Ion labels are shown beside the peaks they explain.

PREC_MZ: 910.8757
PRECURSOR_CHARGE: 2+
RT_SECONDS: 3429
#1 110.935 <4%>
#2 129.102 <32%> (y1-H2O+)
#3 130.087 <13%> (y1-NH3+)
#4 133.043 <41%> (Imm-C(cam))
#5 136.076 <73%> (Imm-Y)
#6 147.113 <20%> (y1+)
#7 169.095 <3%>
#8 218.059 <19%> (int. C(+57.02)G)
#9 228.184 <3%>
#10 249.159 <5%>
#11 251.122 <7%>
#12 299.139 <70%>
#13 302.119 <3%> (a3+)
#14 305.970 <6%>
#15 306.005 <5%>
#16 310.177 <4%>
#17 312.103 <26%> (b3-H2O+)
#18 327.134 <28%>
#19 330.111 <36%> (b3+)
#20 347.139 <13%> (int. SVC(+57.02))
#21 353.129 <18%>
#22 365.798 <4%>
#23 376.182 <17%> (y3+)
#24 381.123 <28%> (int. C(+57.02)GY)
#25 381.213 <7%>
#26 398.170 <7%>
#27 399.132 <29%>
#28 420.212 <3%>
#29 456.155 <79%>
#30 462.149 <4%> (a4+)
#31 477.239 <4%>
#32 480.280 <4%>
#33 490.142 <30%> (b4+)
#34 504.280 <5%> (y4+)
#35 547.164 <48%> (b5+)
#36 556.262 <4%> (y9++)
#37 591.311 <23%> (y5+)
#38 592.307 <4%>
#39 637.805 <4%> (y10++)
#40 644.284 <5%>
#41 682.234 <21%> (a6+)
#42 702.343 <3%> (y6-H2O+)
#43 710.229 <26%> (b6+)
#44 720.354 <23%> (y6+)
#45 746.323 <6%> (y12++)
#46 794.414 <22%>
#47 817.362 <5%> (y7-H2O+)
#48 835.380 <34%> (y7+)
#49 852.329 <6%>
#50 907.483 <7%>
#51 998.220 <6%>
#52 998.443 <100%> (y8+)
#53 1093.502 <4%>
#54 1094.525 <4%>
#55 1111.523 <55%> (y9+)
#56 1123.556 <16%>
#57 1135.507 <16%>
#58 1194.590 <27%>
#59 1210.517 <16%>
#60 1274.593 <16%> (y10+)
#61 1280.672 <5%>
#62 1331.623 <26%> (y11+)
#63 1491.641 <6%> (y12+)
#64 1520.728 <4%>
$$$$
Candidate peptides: {"C(+39.99)SVC(+57.02)GYIYDESKNDK": "70%"}
Precursor neutral mass: 1819.737 Da

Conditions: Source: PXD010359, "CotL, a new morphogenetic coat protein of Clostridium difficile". The specimen is from Clostridioides difficile 630. The study characterises CotL, a spore coat protein of Clostridioides difficile needed for assembly of the spore coat and exosporium. Shotgun proteomics of purified spores was used to identify spore proteins. Only one run, from strain 630 spores, is deposited here. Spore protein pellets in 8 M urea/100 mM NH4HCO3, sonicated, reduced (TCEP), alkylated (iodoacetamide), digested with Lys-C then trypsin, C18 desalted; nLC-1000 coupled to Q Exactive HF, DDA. Sample details: strain: 630; material: spores; extract: total spore proteins, urea 8 M. Cleaved with trypsin. Acquisition: HCD on Q Exactive HF.